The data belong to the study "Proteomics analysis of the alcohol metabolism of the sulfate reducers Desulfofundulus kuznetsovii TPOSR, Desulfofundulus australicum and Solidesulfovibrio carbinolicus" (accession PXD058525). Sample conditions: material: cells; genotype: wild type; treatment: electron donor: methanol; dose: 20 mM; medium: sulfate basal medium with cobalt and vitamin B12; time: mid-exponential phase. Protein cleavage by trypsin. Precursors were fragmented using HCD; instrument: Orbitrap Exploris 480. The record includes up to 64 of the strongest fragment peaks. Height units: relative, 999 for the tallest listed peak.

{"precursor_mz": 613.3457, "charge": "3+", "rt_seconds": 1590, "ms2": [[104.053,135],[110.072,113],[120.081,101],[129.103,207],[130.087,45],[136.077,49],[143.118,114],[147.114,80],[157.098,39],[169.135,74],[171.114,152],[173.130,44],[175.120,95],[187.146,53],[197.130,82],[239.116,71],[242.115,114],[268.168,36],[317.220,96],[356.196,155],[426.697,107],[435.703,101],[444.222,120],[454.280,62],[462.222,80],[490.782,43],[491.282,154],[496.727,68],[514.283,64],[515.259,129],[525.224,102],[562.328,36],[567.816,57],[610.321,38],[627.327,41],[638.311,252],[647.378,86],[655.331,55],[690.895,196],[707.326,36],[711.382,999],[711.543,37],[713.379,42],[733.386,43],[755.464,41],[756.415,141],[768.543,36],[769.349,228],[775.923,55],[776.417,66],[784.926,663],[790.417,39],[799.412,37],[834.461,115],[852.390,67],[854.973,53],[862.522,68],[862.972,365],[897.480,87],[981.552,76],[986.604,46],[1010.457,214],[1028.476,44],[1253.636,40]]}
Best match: LGVGMSFQRPPTIHGLK
Est. probability: 0.99
Elemental formula: C83H136N24O21S
Precursor error: +6.5 ppm
Intensity explained: 40%
Backbone bonds with an ion: 10 of 16
Neutral mass: 1837.015 Da
Order not shown by the fragments: F7-R9, P10-I13, G15-L16
What each peak is: 104.053 -> M immonium, 110.072 -> H immonium, 120.081 -> F immonium, 129.103 -> y1-H2O, 130.087 -> y1-NH3, 143.118 -> a2, 147.114 -> y1, 171.114 -> b2, 317.220 -> y3, 454.280 -> y4, 627.327 -> b12-H2O(2+), 647.378 -> y11(2+), 690.895 -> y12(2+), 756.415 -> y13(2+), 775.923 -> y14-H2O(2+), 776.417 -> y14-NH3(2+), 784.926 -> y14(2+), 834.461 -> y15(2+), 862.522 -> y8, 862.972 -> y16(2+)
Likely also present: HAGGMALMTASVPVAPGDR/3 at m/z 613.31, with 175.120 -> y1, 444.222 -> y4, 515.259 -> y5, 525.224 -> b6, 638.311 -> b7, 711.382 -> y7, 769.349 -> b8, 897.480 -> y9, 1028.476 -> b11